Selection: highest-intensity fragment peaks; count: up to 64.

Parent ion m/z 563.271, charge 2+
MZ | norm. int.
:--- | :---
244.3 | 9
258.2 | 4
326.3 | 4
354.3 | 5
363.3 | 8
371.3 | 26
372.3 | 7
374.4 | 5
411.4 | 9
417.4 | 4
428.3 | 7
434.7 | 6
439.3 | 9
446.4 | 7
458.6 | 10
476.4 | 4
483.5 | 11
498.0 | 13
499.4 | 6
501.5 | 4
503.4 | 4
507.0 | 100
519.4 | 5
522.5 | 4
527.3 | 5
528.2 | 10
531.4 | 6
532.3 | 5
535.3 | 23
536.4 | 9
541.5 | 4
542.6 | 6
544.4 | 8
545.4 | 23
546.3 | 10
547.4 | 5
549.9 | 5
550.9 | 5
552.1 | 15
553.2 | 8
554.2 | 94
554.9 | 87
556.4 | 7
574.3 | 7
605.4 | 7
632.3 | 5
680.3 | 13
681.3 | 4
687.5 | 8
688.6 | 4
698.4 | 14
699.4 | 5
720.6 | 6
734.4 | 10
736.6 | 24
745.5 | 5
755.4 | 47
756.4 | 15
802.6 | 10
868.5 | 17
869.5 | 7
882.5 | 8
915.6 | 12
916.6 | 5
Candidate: C(+57.02)PLGYYQPK, probability 0.99
Formula: C52H76N12O14S | Monoisotopic mass: 1124.5325 Da | Intensity explained: 37% | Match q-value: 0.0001 | Measured neutral mass: 1124.527 Da
Identified fragments:
- y2, 244.3
- b2, 258.2
- y3-H2O, 354.3
- b3, 371.3
- y3, 372.3
- b4, 428.3
- y8²⁺, 483.5
- y4, 535.3
- y4+i, 536.4
- precursor-H2O²⁺, 554.2
- y5, 698.4
- y5+i, 699.4
- y6, 755.4
- y6+i, 756.4
- y7, 868.5
- y7+i, 869.5
- b7, 882.5

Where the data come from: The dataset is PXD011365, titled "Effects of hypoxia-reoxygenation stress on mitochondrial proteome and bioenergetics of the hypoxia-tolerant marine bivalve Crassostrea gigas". The sample was prepared from Magallana gigas. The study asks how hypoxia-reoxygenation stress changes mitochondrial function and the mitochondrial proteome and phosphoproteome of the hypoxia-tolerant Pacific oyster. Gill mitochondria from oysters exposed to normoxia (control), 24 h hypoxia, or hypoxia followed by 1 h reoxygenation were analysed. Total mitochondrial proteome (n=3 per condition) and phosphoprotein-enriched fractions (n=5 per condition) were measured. Conditions of this sample: material: gill mitochondria; extract: phosphoprotein-enriched mitochondrial proteins. Digestion enzyme: trypsin. Fragment tolerance: 0.5 m/z.